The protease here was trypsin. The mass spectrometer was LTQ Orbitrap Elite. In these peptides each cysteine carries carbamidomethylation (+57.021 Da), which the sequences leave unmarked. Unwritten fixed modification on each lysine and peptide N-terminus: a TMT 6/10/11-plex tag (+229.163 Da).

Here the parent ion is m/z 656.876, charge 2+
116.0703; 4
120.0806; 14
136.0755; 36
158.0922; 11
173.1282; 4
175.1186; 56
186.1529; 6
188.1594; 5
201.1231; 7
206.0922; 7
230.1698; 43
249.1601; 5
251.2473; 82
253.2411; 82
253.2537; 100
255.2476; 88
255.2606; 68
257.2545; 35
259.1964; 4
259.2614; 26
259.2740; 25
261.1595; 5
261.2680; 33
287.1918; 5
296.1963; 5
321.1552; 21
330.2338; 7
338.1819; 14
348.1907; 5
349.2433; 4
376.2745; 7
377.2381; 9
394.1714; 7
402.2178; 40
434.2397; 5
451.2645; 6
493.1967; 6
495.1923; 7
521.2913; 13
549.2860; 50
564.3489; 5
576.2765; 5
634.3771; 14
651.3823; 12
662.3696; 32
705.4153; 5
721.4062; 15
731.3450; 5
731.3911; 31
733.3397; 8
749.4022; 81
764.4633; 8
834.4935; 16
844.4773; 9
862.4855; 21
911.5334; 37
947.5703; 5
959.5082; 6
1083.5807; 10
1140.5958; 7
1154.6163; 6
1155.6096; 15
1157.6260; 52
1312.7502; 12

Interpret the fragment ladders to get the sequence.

The neutral mass is 1311.737 Da for the 2+ precursor at m/z 656.876.

For the y series, read from the C-terminus and start from water plus a proton (19.018):
y1 175.1186: +156.1008 = R
y2 338.1819: +163.0633 = Y
y3 451.2645: +113.0826 = L/I
y4 564.3489: +113.0844 = L/I
y5 651.3823: +87.0334 = S
y6 764.4633: +113.0810 = L/I
y7 911.5334: +147.0701 = F
The last y ion falls 401.21 short of MH+, which corresponds to a gap that may be D + G, after taking off the terminal +229.16 (this step gives no order)

b series, N-terminal residue first, counted from a proton (1.007):
b1 287.1918: +286.1845 = G with the terminal +229.16
b2 402.2178: +115.0260 = D
b3 549.2860: +147.0682 = F
b4 662.3696: +113.0836 = L/I
b5 749.4022: +87.0326 = S
b6 862.4855: +113.0833 = L/I
From the final b ion to the full peptide (MH+, water subtracted): 432.25 = a gap that this step does not resolve

The peptide comes out as GDFISLIYR, calculated mass 1311.739 Da. These steps cannot tell L from I.

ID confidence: very high
Fragment assignments:
m/z 120.0806: immonium F
m/z 136.0755: immonium Y
m/z 158.0922: y1-NH3
m/z 175.1186: y1
m/z 230.1698: cleaved tag
m/z 259.1964: a1
m/z 287.1918: b1
m/z 321.1552: y2-NH3
m/z 338.1819: y2
m/z 348.1907: internal-FIS
m/z 402.2178: b2
m/z 434.2397: y3-NH3
m/z 451.2645: y3
m/z 521.2913: a3
m/z 549.2860: b3
m/z 564.3489: y4
m/z 634.3771: a4
m/z 651.3823: y5
m/z 662.3696: b4
m/z 721.4062: a5
m/z 731.3911: b5-H2O
m/z 749.4022: b5
m/z 764.4633: y6
m/z 834.4935: a6
m/z 844.4773: b6-H2O
m/z 862.4855: b6
m/z 911.5334: y7
m/z 1312.7502: parent